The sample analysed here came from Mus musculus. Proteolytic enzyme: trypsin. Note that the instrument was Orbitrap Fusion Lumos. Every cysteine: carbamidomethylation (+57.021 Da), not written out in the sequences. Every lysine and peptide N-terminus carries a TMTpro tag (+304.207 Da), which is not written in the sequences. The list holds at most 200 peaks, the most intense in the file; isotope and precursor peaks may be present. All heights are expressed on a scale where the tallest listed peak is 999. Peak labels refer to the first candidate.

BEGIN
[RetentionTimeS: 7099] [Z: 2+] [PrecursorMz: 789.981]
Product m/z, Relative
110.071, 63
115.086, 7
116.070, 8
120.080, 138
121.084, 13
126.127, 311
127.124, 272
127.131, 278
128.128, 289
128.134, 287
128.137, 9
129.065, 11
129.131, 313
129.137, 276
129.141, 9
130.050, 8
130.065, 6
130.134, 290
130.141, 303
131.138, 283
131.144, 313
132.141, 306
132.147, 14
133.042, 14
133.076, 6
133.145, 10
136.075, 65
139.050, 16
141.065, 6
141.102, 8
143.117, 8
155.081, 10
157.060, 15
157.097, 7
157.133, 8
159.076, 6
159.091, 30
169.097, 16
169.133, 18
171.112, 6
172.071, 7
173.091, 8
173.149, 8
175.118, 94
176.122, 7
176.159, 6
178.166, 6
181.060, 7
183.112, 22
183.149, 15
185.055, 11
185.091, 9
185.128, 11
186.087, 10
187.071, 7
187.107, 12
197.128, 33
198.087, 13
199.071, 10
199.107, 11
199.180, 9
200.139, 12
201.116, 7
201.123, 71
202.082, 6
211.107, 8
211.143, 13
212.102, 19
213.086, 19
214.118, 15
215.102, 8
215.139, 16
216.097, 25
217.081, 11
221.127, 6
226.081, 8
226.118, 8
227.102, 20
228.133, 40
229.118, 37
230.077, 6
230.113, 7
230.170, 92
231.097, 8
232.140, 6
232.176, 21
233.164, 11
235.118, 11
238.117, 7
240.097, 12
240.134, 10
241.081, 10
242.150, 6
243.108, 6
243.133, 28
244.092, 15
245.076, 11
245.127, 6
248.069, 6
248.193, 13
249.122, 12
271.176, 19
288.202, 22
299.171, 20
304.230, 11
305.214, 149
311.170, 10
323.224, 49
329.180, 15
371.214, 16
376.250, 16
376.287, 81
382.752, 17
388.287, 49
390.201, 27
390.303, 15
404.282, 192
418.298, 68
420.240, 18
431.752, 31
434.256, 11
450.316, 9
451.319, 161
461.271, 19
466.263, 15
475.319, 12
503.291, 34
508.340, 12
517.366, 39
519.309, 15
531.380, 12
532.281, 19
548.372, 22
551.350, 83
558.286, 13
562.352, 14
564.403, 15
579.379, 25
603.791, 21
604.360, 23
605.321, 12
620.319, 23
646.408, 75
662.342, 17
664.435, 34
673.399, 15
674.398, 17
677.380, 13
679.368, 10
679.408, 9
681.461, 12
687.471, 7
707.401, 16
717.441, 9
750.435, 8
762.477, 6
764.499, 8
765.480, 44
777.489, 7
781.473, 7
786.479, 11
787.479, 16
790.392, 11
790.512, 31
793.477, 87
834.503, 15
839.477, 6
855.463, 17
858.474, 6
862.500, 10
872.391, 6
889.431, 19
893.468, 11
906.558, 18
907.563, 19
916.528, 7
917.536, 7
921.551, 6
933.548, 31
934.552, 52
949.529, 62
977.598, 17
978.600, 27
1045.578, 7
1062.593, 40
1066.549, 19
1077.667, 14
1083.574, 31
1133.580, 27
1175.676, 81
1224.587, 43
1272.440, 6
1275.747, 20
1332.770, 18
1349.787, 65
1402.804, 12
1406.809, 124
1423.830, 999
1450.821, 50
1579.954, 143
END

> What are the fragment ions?
immonium F (120.080) | immonium F iso1 (121.084) | tag reporter (126.127) | tag reporter (127.124) | tag reporter (127.131) | tag reporter (128.128) | tag reporter (128.134) | tag reporter (128.137) | tag reporter (129.131) | tag reporter (129.137) | tag reporter (129.141) | tag reporter (130.134) | tag reporter (130.141) | tag reporter (131.138) | tag reporter (131.144) | tag reporter (132.141) | tag reporter (132.147) | tag reporter (133.145) | y1 (175.118) | y1 iso1 (176.122) | y2-NH3 (271.176) | y2 (288.202) | cleaved tag (305.214) | int SQL-H2O (311.170) | int SQL (329.180) | a1 (376.287) | int LEF (390.201) | b1 (404.282) | y4 (503.291) | b2 (517.366) | b3 (646.408) | y6 (673.399) | a4 (765.480) | p-NH3^2 (781.473) | y7 (786.479) | b4 (793.477) | b5 (906.558) | b5 iso1 (907.563) | y8-NH3 (916.528) | y8-NH3 iso1 (917.536) | y8 (933.548) | b6 (977.598) | y9 (1062.593) | y10 (1175.676)

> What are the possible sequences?
VLEFIAVSQLR 0.99

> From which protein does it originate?
Lon protease homolog, mitochondrial (Lonp1, Q8CGK3), residues 490 to 500.

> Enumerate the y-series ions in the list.
y1, y2, y4, y6, y7, y8, y9 and y10.

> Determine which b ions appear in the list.
b1, b2, b3, b4, b5 and b6.